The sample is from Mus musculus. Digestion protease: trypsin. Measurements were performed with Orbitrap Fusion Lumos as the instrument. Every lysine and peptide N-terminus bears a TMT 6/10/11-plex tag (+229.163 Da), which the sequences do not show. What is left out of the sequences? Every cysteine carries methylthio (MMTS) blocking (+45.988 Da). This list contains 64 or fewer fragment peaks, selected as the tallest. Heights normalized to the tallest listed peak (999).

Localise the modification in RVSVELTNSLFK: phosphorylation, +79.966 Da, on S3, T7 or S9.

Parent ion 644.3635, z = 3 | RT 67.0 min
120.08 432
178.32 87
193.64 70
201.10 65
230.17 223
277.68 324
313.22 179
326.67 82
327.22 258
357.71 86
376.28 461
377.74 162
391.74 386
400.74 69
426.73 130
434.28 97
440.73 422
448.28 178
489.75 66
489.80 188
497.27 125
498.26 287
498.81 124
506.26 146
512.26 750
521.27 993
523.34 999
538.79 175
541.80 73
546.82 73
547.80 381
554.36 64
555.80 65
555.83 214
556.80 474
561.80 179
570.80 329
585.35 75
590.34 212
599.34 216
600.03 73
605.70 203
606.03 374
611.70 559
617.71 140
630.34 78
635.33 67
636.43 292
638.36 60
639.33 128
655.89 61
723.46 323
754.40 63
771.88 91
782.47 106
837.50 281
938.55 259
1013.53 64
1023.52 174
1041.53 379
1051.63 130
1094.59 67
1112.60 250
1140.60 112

The modification resides on S3; written in full, RVS(ph)VELTNSLFK. Take b5++ at 440.73, y6 at 938.55 and y7 at 1051.63: this evidence fits S3 and not T7. There is a fit between b5++ at 440.73, b7++ at 547.80 and y4 at 723.46 and S3, and none between b5++ at 440.73, b7++ at 547.80 and y4 at 723.46 and S9.

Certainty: confident
Annotation: [(120.08, "imm(F)"), (193.64, "b1++"), (230.17, "tag ion"), (277.68, "b3-H3PO4++"), (326.67, "b3++"), (327.22, "b4-H3PO4++"), (376.28, "y1"), (391.74, "b5-H3PO4++"), (440.73, "b5++"), (448.28, "b6-H3PO4++"), (497.27, "b6++"), (498.81, "b7-H3PO4++"), (523.34, "y2"), (538.79, "b7-H2O++"), (547.80, "b7++"), (554.36, "b3-H3PO4"), (555.83, "b8-H3PO4++"), (599.34, "b9-H3PO4++"), (611.70, "precursor-H3PO4+++"), (636.43, "y3"), (638.36, "precursor-H2O+++"), (639.33, "b9-H2O++"), (655.89, "b10-H3PO4++"), (723.46, "y4"), (782.47, "b5-H3PO4"), (837.50, "y5"), (938.55, "y6"), (1051.63, "y7"), (1094.59, "b7")]